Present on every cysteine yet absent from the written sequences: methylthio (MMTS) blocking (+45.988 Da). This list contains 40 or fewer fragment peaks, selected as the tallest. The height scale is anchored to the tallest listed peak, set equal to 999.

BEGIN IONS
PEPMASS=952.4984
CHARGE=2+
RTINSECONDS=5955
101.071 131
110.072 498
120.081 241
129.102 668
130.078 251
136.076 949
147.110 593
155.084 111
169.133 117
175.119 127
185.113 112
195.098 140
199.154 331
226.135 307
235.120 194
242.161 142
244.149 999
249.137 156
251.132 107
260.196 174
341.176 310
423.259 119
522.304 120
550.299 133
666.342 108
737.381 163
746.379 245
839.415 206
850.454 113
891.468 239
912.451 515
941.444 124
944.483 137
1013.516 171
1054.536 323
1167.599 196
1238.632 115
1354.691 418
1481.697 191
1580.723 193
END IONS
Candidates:
1. LIGEHGNGLYLADQYIK: 0.99
Chemical formula: C87H134N22O26
Monoisotopic mass: 1902.9840 Da
Error: -0.9 ppm
Source protein: Bacterial non-heme ferritin (ftn, Q46106)
Position in protein: 143-159
Precursor neutral mass: 1902.982 Da
What each peak is:
101.071: immonium Q
110.072: immonium H
129.102: y(1)-H2O+
136.076: immonium Y
147.110: y(1)+
260.196: y(2)+
423.259: y(3)+
522.304: a(5)+
550.299: b(5)+
666.342: y(5)+
737.381: y(6)+
746.379: y(13)++
839.415: y(15)++
850.454: y(7)+
891.468: b(9)+
1013.516: y(8)+
1054.536: b(10)+
1167.599: b(11)+
1238.632: b(12)+
1354.691: y(12)+

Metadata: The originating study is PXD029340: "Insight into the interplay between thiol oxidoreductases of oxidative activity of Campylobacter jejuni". The sample derives from Campylobacter jejuni subsp. jejuni 81116. Recorded for this sample: strain: 81116; genome: CP000814; material: cells; extract: periplasmic proteins (osmotic shock, TCA precipitation); medium: BHI with 5% fetal bovine serum; time: 16-18 h; setting: microaerobic, 37 °C. Proteolytic enzyme: trypsin. Recorded on Q Exactive.